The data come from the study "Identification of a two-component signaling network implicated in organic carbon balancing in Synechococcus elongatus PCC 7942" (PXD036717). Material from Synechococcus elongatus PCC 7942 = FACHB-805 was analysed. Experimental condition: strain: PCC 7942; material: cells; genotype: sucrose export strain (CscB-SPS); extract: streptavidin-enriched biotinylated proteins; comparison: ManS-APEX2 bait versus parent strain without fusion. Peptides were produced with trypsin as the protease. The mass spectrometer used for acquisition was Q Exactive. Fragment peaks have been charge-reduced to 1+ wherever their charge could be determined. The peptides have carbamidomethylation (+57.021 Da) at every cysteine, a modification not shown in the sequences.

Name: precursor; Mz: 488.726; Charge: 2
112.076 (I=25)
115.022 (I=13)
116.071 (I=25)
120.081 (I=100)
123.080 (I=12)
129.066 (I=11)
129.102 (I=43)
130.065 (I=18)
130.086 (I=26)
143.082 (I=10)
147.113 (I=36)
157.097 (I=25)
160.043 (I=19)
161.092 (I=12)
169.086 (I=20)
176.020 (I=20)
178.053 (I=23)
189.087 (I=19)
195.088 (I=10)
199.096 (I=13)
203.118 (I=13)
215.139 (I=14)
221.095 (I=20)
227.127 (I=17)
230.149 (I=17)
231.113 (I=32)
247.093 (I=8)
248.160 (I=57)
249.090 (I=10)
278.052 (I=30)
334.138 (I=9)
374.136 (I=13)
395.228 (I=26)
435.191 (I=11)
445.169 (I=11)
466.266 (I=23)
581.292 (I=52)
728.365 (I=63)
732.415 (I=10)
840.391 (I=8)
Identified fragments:
- Imm-F, 120.081
- y6, 728.365
- y2, 248.160
- y5, 581.292
- y1-H2O, 129.102
- y1, 147.113
- y3, 395.228
- y1-NH3, 130.086
- y4, 466.266
- a2, 221.095
- y2-H2O, 230.149
- internal-TFDA, 435.191
- b2, 249.090
- internal-FDA, 334.138
Proposed peptides:
1. M[Oxidation]TFDAFTK	99%
Monoisotopic mass: 975.4372 Da
Order not shown by the fragments: M1-T2